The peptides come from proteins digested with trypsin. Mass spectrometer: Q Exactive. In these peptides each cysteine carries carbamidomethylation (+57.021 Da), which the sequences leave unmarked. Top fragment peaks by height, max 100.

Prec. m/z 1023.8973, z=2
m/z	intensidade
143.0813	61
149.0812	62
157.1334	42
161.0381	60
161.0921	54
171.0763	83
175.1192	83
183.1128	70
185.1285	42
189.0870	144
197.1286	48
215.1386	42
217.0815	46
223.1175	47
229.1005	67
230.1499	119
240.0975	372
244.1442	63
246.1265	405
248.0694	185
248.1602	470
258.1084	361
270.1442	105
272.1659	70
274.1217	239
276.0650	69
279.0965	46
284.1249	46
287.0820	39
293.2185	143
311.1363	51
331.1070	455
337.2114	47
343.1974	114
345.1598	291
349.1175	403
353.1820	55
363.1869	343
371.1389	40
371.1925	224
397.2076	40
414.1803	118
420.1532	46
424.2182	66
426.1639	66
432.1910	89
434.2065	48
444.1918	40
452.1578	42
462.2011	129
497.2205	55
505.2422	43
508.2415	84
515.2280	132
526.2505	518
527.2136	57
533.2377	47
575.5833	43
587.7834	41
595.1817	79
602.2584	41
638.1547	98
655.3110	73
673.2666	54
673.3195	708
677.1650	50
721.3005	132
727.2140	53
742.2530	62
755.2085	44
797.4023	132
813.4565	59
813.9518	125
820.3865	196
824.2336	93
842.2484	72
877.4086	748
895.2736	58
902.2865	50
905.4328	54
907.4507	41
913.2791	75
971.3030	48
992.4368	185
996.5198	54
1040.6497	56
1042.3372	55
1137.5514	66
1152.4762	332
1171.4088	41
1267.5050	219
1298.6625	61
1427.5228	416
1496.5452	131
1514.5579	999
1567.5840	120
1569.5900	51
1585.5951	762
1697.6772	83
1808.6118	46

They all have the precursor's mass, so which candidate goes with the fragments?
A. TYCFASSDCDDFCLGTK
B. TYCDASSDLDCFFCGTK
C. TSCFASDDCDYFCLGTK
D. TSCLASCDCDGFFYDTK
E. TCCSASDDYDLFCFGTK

D (TSCLASCDCDGFFYDTK). A count of matched b and y ions gives 1 for A, 1 for B, 3 for C, 15 for D and 1 for E.

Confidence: 99%
Matched peaks: 1514.5579 = y12, 1585.5951 = y13, 877.4086 = y7, 673.3195 = y5, 526.2505 = y4, 248.1602 = y2, 331.1070 = b3-H2O, 1427.5228 = y11, 246.1265 = int CL-CO, 349.1175 = b3, 363.1869 = y3, 1152.4762 = y9, 345.1598 = int CLA, 274.1217 = int CL, 820.3865 = y6, 248.0694 = int SC, 992.4368 = y8, 189.0870 = b2, 515.2280 = b5-H2O, 1496.5452 = y12-H2O, 462.2011 = b4, 1567.5840 = y13-H2O, 230.1499 = y2-H2O, 432.1910 = int SCLA, 508.2415 = y4-H2O, 171.0763 = b2-H2O, 655.3110 = y5-H2O, 276.0650 = int CD, 426.1639 = int FYD, 527.2136 = int FYDT, 161.0921 = a2, 311.1363 = int FY, 434.2065 = a4, 533.2377 = b5, 279.0965 = int YD, 217.0815 = int DT, 505.2422 = a5, 157.1334 = int LA-CO, 185.1285 = int LA, 602.2584 = b6-H2O, 444.1918 = b4-H2O